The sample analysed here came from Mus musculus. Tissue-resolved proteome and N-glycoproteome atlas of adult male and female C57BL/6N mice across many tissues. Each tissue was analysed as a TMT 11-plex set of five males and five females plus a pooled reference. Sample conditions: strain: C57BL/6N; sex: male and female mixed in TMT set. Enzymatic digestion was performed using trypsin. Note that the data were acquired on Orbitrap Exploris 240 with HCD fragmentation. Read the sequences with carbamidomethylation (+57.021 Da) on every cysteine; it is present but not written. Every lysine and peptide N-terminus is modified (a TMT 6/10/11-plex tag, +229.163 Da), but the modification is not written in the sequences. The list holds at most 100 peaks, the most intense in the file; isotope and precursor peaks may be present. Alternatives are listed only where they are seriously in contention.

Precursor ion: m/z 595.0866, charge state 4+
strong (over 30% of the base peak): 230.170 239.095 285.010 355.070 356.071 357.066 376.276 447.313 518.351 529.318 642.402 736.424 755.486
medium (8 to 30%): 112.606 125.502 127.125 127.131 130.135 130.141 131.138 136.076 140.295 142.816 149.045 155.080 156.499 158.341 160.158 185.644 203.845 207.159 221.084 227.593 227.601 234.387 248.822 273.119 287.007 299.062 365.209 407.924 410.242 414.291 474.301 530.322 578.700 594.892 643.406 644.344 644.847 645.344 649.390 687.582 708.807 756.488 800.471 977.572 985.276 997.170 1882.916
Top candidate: ALDLLMESNAIIQSMAAK
Est. probability: 0.99
Not ruled out: none in contention
Molecular formula: C98[13C]8H183N23[15N]2O31S2 | Mass error: +0.4 ppm | Bonds covered: 10 of 17 | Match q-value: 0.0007 | Protein: 2-amino-3-ketobutyrate coenzyme A ligase, mitochondrial (Gcat, O88986) | Location: 306-323 | Observed mass: 2376.317 Da | Order taken from the database: A1-L2, M6-I11, I12-Q13
Identified fragments: 376.28 is y1, 447.31 is y2, 518.35 is y3, 649.39 is y4, 736.42 is y5, 977.57 is y7, 414.29 is b2, 529.32 is b3, 642.40 is b4, 755.49 is b5, 273.12 is internal SNA, 230.17 is whole tag, 127.13 is reporter ion, 127.13 is reporter ion, 130.14 is reporter ion, 130.14 is reporter ion, 131.14 is reporter ion, 530.32 is b3 13C, 643.41 is b4 13C, 756.49 is b5 13C